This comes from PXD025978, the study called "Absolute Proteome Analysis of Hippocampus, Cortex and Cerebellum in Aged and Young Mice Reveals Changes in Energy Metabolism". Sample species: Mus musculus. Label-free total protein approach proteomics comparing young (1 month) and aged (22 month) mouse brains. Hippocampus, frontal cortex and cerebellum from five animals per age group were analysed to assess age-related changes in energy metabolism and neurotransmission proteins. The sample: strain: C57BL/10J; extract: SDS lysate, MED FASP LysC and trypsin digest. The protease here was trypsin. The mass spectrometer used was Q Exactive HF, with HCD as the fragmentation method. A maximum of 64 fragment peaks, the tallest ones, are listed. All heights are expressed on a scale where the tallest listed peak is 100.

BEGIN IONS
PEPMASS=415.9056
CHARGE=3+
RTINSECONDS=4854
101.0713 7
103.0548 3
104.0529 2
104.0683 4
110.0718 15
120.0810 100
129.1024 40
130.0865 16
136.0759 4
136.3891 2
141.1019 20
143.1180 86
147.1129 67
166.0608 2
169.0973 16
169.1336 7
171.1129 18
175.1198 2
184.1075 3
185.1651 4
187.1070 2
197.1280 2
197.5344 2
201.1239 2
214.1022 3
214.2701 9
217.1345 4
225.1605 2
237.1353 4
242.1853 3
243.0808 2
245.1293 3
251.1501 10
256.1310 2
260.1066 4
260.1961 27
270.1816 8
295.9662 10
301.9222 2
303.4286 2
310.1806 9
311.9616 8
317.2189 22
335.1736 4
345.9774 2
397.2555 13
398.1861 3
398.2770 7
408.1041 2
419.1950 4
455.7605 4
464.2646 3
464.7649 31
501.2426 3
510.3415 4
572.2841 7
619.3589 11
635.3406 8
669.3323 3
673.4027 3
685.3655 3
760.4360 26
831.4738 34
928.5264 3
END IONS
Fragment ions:
ion	m/z
y1+	147.1129
y2+	260.1961
y3+	397.2555
y4+	510.3415
y5+	673.4027
y6+	760.4360
y7+	831.4738
y8+	928.5264
y8++	464.7649
y8+++	310.1806
b2+	171.1129
y1-H2O+	129.1024
y1-NH3+	130.0865
y2-H2O+	242.1853
y8-H2O++	455.7605
a2+	143.1180
internal PA-CO	141.1019
internal PA	169.0973
internal FP-CO	217.1345
internal FP	245.1293
internal IH	251.1501
internal PAS	256.1310
internal PASY	419.1950
internal SYIH	501.2426
internal PASYIH	669.3323
immonium H	110.0718
immonium F	120.0810
immonium Y	136.0759
Suggested sequence: GIFPASYIHLK, 0.99
Chemical formula: C61H92N14O14
Error: +2.6 ppm
Intensity explained: 77%
Cleavages seen: 9 of 10
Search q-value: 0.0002
Source protein: Dedicator of cytokinesis protein 1 (Dock1, Q8BUR4)
Taxon: Mus musculus
Residues the ladder does not order: G1-I2